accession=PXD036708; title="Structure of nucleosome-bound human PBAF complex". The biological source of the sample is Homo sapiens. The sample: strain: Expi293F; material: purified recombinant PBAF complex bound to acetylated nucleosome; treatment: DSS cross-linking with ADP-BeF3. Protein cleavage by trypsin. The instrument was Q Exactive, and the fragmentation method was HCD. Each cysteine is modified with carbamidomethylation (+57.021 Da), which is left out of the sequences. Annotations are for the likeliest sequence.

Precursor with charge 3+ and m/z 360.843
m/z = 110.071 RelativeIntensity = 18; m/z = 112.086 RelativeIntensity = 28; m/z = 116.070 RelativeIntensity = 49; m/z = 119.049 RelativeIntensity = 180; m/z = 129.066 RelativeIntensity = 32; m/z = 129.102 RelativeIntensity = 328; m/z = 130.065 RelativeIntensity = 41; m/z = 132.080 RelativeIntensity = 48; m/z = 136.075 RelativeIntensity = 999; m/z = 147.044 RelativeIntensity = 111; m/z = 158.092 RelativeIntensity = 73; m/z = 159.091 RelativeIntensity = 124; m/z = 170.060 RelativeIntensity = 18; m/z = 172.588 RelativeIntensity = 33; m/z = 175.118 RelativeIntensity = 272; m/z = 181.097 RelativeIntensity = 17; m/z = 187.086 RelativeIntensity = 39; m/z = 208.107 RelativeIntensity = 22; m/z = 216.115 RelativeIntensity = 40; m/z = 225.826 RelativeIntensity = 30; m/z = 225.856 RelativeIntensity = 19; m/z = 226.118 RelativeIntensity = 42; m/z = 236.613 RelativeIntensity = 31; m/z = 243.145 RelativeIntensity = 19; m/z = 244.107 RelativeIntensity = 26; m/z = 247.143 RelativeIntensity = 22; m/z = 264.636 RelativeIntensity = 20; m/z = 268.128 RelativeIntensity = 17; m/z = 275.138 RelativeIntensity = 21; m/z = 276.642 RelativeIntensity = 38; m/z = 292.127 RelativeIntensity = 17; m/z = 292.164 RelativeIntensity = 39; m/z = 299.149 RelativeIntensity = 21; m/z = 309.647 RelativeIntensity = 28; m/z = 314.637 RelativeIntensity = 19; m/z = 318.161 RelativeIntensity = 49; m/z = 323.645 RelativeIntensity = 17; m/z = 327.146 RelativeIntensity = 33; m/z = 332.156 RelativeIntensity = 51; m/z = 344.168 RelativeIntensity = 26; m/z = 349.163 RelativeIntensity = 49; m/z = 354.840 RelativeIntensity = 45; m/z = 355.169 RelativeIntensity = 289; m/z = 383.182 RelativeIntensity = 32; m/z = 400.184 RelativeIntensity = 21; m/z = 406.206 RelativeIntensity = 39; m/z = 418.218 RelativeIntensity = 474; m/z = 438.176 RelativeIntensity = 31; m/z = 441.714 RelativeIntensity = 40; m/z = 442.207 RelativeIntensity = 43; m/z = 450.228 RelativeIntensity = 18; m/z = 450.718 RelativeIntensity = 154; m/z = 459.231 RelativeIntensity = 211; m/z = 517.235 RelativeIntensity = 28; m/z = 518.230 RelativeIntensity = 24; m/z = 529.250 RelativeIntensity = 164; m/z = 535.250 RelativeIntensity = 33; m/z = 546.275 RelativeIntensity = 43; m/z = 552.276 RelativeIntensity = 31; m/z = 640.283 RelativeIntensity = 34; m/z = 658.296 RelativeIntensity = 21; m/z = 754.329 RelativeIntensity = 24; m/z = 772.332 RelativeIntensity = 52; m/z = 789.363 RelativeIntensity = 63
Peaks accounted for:
y1 +R	175.118
y3 +GW	418.218
y4 +Q	546.275
y6 +NE	789.363
y7 2+ +K	459.231
b2 +YK	292.164
b3 +N	406.206
b4 +E	535.250
b4 2+	268.128
b5 2+ +Q	332.156
y1-NH3	158.092
y2-NH3	344.168
y2-NH3 2+	172.588
y4-NH3	529.250
y5-NH3	658.296
y6-NH3	772.332
y7-H2O 2+	450.228
y7-NH3 2+	450.718
b2-NH3	275.138
b4-H2O	517.235
b5-NH3 2+	323.645
parent-H2O 3+	354.840
parent-NH3 3+	355.169
int. KN	243.145
int. GW	244.107
imm. R-NH3	112.086
imm. Y	136.075
imm. W	159.091
Leading candidate: YKNEQGWR, probability 99%
Theoretical neutral mass: 1079.5148 Da
Share of listed intensity explained: 67%
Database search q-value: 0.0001
Organism: Homo sapiens
Neutral mass: 1079.507 Da